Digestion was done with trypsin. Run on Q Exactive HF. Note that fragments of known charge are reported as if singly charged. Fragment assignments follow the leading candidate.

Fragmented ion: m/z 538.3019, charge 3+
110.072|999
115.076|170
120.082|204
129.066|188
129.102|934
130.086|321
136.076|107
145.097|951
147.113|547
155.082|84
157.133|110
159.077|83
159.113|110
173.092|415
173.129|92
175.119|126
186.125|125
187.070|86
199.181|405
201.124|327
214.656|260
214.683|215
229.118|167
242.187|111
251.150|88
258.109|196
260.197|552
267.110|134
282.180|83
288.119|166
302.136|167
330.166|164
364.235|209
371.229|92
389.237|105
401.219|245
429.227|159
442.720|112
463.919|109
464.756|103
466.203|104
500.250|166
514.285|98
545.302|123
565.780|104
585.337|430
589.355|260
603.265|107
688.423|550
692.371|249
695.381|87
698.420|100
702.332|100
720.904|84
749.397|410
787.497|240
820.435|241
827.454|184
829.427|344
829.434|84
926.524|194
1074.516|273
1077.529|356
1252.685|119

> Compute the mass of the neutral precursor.
Neutral mass = 3 × (m/z − 1.00728) = 1611.884 Da.

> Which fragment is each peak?
| m/z | ion |
|---|---|
| 147.113 | y1 +K |
| 585.337 | y5 |
| 698.420 | y6 +L |
| 827.454 | y7 +E |
| 926.524 | y8 +V |
| 720.904 | y13(2+) |
| 173.092 | b2 +TA |
| 288.119 | b3 +D |
| 129.102 | y1-18 |
| 130.086 | y1-17 |
| 155.082 | b2-18 |
| 145.097 | a2 |
| 330.166 | DIT internal |

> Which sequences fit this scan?
TADITGKVELPQNVK [confident]